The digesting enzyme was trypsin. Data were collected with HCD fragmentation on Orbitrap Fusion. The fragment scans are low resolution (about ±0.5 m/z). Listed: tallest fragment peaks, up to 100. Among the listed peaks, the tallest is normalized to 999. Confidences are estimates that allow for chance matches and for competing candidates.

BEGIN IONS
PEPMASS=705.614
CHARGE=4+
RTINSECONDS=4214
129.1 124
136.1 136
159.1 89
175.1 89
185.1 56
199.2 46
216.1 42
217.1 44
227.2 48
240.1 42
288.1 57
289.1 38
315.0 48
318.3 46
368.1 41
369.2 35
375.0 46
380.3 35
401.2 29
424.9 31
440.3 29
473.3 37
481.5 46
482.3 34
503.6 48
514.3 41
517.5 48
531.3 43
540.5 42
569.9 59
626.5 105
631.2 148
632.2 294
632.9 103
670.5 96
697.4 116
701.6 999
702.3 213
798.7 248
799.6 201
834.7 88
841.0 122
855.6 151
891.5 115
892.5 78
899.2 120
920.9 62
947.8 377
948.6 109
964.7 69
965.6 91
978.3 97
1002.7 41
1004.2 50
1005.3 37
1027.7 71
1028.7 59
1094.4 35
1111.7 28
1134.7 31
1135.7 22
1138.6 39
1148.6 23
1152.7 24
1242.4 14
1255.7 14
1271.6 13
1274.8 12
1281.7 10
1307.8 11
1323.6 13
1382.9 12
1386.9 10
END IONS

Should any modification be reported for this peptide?
No.

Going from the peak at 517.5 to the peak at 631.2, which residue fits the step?
For a gap of 113.7, the match is asparagine (N), with residue mass 114.0.

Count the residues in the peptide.
Length: 23 residues.

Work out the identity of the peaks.
| m/z | ion |
|---|---|
| 175.1 | y1 |
| 517.5 | y4 |
| 631.2 | y5 |
| 380.3 | y6²⁺ |
| 1138.6 | y9 |
| 569.9 | y9²⁺ |
| 626.5 | y10²⁺ |
| 798.7 | y13²⁺ |
| 978.3 | y16²⁺ |
| 1027.7 | y17²⁺ |
| 129.1 | b2²⁺ |
| 1111.7 | b9 |
| 240.1 | b2-NH3 |
| 368.1 | b3-NH3 |
| 1094.4 | b9-NH3 |
| 965.6 | b16-H2O²⁺ |

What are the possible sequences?
QQQMHIVDMLSKEIHELQNKVDR
How sure: 99%
Not ruled out: -